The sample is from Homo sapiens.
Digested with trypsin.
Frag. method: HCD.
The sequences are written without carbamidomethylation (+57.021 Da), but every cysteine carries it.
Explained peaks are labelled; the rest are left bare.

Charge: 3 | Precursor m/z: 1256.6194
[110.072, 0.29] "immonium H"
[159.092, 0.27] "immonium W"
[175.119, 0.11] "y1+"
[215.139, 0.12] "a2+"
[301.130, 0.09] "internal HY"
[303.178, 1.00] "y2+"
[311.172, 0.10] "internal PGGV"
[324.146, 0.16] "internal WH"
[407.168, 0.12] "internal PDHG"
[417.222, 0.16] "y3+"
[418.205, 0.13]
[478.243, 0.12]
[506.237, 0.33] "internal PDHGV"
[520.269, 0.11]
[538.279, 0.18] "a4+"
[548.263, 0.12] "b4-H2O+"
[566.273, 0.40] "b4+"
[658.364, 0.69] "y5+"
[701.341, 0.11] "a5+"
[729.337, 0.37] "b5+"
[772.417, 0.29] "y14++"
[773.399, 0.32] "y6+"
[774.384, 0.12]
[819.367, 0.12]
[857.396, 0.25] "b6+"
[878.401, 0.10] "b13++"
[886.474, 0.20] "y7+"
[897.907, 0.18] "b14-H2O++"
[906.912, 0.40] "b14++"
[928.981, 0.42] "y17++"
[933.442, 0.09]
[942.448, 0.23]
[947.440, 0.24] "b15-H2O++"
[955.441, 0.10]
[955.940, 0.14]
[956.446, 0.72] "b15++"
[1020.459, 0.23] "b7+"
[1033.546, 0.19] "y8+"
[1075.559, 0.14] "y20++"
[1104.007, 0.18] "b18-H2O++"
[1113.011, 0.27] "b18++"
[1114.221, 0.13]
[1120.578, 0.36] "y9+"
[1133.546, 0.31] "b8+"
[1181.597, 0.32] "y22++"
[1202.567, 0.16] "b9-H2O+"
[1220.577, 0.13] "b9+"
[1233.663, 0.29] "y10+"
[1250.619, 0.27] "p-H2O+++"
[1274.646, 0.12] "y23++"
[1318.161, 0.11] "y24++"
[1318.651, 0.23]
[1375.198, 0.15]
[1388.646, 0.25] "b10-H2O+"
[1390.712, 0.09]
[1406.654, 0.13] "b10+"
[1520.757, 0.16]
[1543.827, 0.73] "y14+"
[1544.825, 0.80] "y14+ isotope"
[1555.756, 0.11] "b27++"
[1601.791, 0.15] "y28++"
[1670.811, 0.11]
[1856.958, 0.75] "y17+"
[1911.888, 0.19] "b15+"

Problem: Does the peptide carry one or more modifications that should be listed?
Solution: No, nothing to report.

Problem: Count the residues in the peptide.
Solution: 32 residues.

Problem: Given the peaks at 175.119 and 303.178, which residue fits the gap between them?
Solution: The two peaks differ by 128.059; this matches glutamine (Q), residue mass 128.059.

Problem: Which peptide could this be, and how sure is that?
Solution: EIWHYQYLSWPDHGVPSEPGGVLSFLDQINQR, 99%

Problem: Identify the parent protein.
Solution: Tyrosine-protein phosphatase non-receptor type 6 (PTPN6, P29350), residues 408 to 439.

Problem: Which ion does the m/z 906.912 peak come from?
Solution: The peak at m/z 906.912 is assigned to b14++, which represents the first 14 residues (EIWHYQYLSWPDHG), charge 2+.

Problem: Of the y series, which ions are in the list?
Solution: y1, y2, y3, y5, y6, y7, y8, y9, y10, y14, y17, y20, y22, y23, y24 and y28.

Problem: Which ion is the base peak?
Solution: m/z 303.178 represents y2+, namely the last 2 residues (QR), charge 1+.